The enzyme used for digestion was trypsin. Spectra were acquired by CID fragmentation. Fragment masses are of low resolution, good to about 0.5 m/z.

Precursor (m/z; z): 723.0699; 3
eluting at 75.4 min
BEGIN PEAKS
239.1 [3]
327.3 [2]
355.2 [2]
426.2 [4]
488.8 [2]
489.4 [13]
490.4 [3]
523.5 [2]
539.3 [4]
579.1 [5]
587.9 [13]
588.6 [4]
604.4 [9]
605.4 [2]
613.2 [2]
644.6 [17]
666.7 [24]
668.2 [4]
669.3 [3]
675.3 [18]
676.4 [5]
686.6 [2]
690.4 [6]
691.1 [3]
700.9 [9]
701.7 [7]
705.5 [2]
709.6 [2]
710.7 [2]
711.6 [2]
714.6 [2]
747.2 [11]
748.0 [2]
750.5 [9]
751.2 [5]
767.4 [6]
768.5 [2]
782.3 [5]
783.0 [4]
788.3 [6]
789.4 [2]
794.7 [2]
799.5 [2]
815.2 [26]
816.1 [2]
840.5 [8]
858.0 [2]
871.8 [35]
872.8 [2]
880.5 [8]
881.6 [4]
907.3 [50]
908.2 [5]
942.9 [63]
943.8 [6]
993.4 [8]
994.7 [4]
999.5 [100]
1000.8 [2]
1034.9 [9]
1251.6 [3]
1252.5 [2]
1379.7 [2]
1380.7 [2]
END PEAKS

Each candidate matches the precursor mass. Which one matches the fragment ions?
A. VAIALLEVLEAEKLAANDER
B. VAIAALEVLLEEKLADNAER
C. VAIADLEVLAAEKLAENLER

The answer is VAIAALEVLLEEKLADNAER, option B.

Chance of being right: 0.99
Assigned peaks:
b4 355.2
b5 426.2
y4 489.4
y4 iso1 490.4
y9²⁺ 523.5
b6 539.3
y10²⁺ 587.9
y5 604.4
y5 iso1 605.4
y11²⁺ 644.6
y18³⁺ 666.7
b7 668.2
y6 675.3
y6 iso1 676.4
y12²⁺ 700.9
b14²⁺ 747.2
y13²⁺ 750.5
b8 767.4
b8 iso1 768.5
b15²⁺ 782.3
y7 788.3
y7 iso1 789.4
y14²⁺ 815.2
y15²⁺ 871.8
b9 880.5
b9 iso1 881.6
y16²⁺ 907.3
y17²⁺ 942.9
b10 993.4
y18²⁺ 999.5
y19²⁺ 1034.9
b12 1251.6
b12 iso1 1252.5
b13 1379.7
b13 iso1 1380.7